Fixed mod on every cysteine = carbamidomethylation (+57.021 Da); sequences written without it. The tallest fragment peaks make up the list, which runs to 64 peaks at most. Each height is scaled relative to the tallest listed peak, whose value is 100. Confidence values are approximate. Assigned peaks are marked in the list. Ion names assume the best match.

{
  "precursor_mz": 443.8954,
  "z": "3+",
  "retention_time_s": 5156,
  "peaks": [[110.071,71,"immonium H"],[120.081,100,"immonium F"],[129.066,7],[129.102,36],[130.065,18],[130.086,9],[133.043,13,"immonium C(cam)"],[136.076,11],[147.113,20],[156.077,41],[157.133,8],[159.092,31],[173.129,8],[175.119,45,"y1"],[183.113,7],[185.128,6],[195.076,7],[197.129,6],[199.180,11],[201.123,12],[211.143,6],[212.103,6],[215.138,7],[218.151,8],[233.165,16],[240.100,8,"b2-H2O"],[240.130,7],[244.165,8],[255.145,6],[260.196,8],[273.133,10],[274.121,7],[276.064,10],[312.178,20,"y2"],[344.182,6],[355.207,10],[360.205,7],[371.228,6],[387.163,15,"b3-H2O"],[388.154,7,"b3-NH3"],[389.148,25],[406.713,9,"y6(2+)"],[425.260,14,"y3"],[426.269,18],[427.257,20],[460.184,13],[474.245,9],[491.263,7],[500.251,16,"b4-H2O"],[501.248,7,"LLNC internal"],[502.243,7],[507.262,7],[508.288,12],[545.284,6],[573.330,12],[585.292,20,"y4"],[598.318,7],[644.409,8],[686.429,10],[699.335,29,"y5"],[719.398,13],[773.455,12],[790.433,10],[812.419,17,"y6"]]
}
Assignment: QEFLLNCLHR
Posterior probability: 0.99
Other possibilities: none found
Modified residues: only the fixed ones
Monoisotopic mass: 1328.6659 Da
Mass error: -1.2 ppm
Source protein: RalA-binding protein 1 (Ralbp1, Q62172)
Taxon: Mus musculus
Precursor neutral mass: 1328.664 Da
Stretches of unproven order: Q1-L4
Probably mixed in: ICDIAINWAGGLHHAK/4 at m/z 444.73, with y1 147.113, y2 218.151, b2 274.121, y3 355.207, b3 389.148, y7 719.398, y8 790.433

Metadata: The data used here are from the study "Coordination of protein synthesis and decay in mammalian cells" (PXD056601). The sample material stems from Mus musculus. FASP digestion (TCEP reduction, iodoacetamide alkylation, trypsin/LysC), C18 StageTip desalting; nanoLC on 50 cm C18 column, 150 min gradient, Orbitrap Exploris 480, data-dependent HCD acquisition, label-free quantification. Enzymatic digestion was performed using trypsin. MS2 spectra: HCD, acquired on Orbitrap Exploris 480.